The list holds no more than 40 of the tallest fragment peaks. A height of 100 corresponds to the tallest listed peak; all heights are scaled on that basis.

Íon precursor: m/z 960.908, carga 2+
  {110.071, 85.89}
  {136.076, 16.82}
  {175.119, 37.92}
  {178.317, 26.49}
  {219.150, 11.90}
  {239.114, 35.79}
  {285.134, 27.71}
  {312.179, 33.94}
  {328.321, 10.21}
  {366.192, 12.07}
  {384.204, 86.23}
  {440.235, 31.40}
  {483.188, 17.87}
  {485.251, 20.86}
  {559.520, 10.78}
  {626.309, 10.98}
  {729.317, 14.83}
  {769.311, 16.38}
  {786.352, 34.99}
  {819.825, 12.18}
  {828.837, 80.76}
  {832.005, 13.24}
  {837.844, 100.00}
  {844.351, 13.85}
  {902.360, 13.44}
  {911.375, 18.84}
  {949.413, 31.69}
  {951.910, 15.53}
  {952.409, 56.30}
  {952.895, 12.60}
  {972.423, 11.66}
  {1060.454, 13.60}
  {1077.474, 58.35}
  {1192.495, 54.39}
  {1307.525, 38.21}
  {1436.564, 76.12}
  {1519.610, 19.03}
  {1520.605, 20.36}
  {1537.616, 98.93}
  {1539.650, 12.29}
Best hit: VFHTEDDQYC(+57.02)WQHR
Match confidence: secure
Mods: carbamidomethylation on C10; Molecular formula: C84H113N25O26S; Calculated monoisotopic mass: 1919.8009 Da; Bonds covered: 13 of 13; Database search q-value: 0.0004; From protein: Zinc finger CCCH domain-containing protein 7A (ZC3H7A, Q8IWR0); Organism: Homo sapiens; Measured neutral mass: 1919.801 Da; Residues the ladder does not order: none
Annotated peaks: 837.844 [y12 2+]; 1537.616 [y11]; 384.204 [b3]; 110.071 [immonium H]; 828.837 [y12-H2O 2+]; 1436.564 [y10]; 1077.474 [y7]; 952.409 [prec-NH3 2+]; 1192.495 [y8]; 1307.525 [y9]; 175.119 [y1]; 239.114 [int. HT]; 786.352 [y5]; 312.179 [y2]; 949.413 [y6]; 440.235 [y3]; 285.134 [int. FH]; 485.251 [b4]; 1520.605 [y11-NH3]; 1519.610 [y11-H2O]; 911.375 [y13 2+]; 483.188 [int. HTED]; 136.076 [immonium Y]; 769.311 [y11 2+]; 951.910 [prec-H2O 2+]; 729.317 [b6]; 844.351 [b7]; 1060.454 [y7-NH3]; 902.360 [y13-H2O 2+]; 366.192 [b3-H2O]; 219.150 [a2]; 626.309 [y4]

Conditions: The specimen is from Homo sapiens. Proteolysis was carried out with trypsin. The peptides were measured on Orbitrap Fusion Lumos.